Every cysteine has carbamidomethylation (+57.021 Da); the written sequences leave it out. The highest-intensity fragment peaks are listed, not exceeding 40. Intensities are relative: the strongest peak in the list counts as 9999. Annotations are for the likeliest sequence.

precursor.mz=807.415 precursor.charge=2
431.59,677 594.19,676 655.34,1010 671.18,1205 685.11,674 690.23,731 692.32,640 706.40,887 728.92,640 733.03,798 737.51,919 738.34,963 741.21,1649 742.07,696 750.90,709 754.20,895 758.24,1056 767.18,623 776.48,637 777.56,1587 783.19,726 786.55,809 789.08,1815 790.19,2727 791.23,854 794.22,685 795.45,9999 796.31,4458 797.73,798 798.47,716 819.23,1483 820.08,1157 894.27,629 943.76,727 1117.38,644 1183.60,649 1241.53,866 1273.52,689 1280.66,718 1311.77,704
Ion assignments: 795.45 = y9; 819.23 = b8; 1183.60 = b12; 655.34 = b7-NH3; 798.47 = parent-H2O++; 796.31 = y9 13C
ID: TLAESLGM[+15.9949]PPGLGAGLN (low, 60%)

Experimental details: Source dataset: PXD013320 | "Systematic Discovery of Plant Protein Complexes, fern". The sample analysed here came from Ceratopteris richardii. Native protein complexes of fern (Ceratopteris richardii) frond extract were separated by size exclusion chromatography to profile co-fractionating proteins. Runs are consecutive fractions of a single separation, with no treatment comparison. Sample conditions: run type: fraction series; material: frond extract; extract: native extract, size exclusion chromatography. The proteins underwent trypsin digestion. The experiment used Orbitrap Fusion as its mass spectrometer. Fragments were measured at unit resolution, so match them within 0.5 m/z.